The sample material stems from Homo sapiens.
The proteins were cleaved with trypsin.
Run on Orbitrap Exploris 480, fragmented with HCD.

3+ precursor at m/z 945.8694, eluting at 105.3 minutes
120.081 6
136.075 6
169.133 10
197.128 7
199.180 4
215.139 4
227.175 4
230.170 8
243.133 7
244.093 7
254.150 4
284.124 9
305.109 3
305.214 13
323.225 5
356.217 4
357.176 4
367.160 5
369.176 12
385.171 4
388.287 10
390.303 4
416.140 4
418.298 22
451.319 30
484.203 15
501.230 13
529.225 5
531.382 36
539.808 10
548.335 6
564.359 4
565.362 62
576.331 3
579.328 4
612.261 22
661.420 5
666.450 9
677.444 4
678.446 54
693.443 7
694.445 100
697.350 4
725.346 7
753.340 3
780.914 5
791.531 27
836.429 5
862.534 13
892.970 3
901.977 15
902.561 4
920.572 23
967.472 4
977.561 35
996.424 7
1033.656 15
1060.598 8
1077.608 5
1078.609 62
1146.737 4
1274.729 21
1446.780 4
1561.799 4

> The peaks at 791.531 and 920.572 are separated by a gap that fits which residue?
A gap of 129.041 fits glutamate (E), residue mass 129.043.

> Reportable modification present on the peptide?
Yes. Present: a TMTpro tag on the N-terminus, deamidation on N11 and a TMTpro tag on K20.

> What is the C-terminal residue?
K (lysine).

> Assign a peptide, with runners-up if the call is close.
(tmtpro)-LLYPADTPVGN(deam)DQLLEILNK(tmtpro)
Probability: 85%
Alternative assignments: (tmtpro)-LLYPADTPVGNDQ(deam)LLEILNK(tmtpro), 10%
The fragments leave the site open.

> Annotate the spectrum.
136.08 → imm. Y
169.13 → int(PV-CO)
197.13 → int(PV)
199.18 → int(LL-CO)
215.14 → int(LE-CO)
227.18 → int(LL)
243.13 → int(LE)
244.09 → int(DQ)
254.15 → int(PVG)
284.12 → int(PAD)
305.21 → whole tag
356.22 → int(LLE)
357.18 → int(DQL)
369.18 → int(PVGN(deam))
385.17 → int(PADT)
390.30 → a1
416.14 → int(GN(deam)DQ)
418.30 → b1
451.32 → y1
484.20 → int(PVGN(deam)D)
531.38 → b2
548.34 → y2-NH3
565.36 → y2
612.26 → int(PVGN(deam)DQ)
661.42 → y3-NH3
666.45 → a3
678.45 → y3
694.45 → b3
791.53 → y4
862.53 → b5
902.56 → y5-H2O
920.57 → y5
977.56 → b6
1033.66 → y6
1060.60 → b7-H2O
1078.61 → b7
1146.74 → y7
1274.73 → b9
1446.78 → b11
1561.80 → b12

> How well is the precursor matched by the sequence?
Error -2.2 ppm vs. calculated m/z 945.8715.

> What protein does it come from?
Periostin (POSTN, Q15063), residues 627 to 646.